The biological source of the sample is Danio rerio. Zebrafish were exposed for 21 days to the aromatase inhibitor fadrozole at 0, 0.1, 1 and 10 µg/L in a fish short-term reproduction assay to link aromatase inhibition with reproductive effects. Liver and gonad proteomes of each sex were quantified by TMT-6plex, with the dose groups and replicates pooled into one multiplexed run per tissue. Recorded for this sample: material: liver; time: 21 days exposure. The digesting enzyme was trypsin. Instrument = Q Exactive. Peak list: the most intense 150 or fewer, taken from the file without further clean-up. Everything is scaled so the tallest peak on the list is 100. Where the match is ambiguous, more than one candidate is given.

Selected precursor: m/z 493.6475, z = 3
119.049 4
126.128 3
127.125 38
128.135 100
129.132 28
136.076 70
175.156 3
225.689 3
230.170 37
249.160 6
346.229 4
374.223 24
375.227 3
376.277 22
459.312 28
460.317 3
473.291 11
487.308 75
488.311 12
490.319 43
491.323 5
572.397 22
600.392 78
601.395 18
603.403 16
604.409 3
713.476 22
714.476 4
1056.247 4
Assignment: [TMT6plex]-GSLIIYLNK[TMT6plex] 99%
Modified residues: a TMT 6/10/11-plex tag on the N-terminus and a TMT 6/10/11-plex tag on K9 | Elemental formula: C64[13C]8H121N13[15N]2O17 | Monoisotopic mass: 1477.9274 Da | Precursor error: -4.5 ppm | Explained intensity: 97% | Observed mass: 1477.921 Da
Peaks accounted for:
- tag reporter, 126.128
- tag reporter, 127.125
- tag reporter, 128.135
- tag reporter, 129.132
- imm(Y), 136.076
- whole tag, 230.170
- a2, 346.229
- b2, 374.223
- b2 iso1, 375.227
- y1, 376.277
- a3, 459.312
- a3 iso1, 460.317
- y2-NH3, 473.291
- b3, 487.308
- b3 iso1, 488.311
- y2, 490.319
- y2 iso1, 491.323
- a4, 572.397
- b4, 600.392
- b4 iso1, 601.395
- y3, 603.403
- y3 iso1, 604.409
- b5, 713.476
- b5 iso1, 714.476